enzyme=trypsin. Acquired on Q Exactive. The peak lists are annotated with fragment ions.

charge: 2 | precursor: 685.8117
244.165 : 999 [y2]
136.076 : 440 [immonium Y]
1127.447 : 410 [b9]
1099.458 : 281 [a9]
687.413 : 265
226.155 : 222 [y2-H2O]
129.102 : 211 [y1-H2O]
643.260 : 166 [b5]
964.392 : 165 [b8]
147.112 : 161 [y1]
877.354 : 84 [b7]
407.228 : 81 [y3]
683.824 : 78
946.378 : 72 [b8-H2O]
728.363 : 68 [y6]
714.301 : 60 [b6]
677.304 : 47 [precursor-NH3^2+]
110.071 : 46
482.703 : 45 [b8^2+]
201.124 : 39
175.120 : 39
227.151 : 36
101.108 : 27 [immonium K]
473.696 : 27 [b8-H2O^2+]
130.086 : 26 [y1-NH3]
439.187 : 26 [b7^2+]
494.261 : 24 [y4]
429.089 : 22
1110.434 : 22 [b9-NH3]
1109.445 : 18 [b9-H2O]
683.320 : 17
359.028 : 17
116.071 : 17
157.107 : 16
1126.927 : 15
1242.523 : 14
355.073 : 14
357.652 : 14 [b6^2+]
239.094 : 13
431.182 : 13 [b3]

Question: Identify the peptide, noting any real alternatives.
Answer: RNC(+57.02)PDAYSYPK (99%)

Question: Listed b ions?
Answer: b3, b5, b6, b7, b8 and b9.

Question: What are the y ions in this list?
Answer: y1, y2, y3, y4 and y6.